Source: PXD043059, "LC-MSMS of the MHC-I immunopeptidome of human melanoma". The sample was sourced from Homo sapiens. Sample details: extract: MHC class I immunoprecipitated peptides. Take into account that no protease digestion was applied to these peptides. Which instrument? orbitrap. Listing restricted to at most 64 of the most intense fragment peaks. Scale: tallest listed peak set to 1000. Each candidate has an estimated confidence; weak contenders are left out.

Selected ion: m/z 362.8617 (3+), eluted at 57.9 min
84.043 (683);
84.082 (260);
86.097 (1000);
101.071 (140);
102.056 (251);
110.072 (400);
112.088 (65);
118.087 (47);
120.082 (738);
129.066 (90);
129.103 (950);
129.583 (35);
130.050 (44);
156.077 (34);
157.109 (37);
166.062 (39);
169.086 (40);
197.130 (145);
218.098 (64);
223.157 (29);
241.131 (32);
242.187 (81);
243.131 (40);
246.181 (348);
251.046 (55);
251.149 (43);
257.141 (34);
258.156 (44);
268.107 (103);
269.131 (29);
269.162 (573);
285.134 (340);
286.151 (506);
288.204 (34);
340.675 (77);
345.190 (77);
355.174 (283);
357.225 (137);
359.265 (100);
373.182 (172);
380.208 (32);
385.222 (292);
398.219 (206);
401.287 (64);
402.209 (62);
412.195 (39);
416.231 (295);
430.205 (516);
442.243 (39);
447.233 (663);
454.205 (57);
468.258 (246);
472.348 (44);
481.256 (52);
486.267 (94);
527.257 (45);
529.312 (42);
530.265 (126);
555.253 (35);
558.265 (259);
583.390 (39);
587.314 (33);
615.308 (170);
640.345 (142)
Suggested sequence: RESGQLFHI, 0.99
Calculated mass: 1085.5618 Da
Matched intensity: 60%
Bond coverage: 6 of 8
From protein: Phosphatidylinositol 4,5-bisphosphate 3-kinase catalytic subunit delta isoform (PIK3CD, O00329)
Measured neutral mass: 1085.563 Da
Annotated peaks: Imm-L/I 86.097 | Imm-F 120.082 | Imm-E-H2O 84.043 | y2 269.162 | b4 430.205 | b2 286.151 | Imm-H 110.072 | FH internal 285.134 | y3 416.231 | b3-H2O 355.174 | b5 558.265 | Imm-E 102.056 | y3-H2O 398.219 | b3 373.182 | y5-NH3 640.345 | Imm-Q 101.071 | a5 530.265 | a3 345.190 | Imm-R-NH3 112.088 | a4 402.209 | a2 258.156 | y2-H2O 251.149 | y4 529.312 | b4-H2O 412.195 | FH-CO internal 257.141